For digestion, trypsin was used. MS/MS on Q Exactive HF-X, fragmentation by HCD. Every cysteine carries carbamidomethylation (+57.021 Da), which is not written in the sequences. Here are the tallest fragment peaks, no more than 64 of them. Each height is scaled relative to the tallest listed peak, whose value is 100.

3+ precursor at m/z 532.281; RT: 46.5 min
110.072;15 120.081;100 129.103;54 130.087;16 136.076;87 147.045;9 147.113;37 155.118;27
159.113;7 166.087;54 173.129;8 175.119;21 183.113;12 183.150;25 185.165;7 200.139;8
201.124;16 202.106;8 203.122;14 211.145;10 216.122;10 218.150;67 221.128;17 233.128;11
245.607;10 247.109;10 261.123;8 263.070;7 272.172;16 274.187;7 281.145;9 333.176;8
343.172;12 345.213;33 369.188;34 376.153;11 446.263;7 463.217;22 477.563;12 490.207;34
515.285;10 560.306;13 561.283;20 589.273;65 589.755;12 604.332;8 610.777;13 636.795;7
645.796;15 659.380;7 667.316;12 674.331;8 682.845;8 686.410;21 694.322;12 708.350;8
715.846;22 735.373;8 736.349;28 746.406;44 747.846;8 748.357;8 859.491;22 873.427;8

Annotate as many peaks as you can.
147.113 [y1+], 345.213 [y3+], 446.263 [y4+], 560.306 [y5+], 659.380 [y6+], 746.406 [y7+], 859.491 [y8+], 343.172 [b3+], 490.207 [b4+], 245.607 [b4++], 589.273 [b5+], 736.349 [b6+], 674.331 [b12++], 129.103 [y1-H2O+], 130.087 [y1-NH3+], 561.283 [a5+], 708.350 [a6+], 120.081 [imm F]

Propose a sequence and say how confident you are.
1. RADM[+15.9949]VFISVNTPTK: very strong, 99%

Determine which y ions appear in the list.
y1, y3, y4, y5, y6, y7 and y8.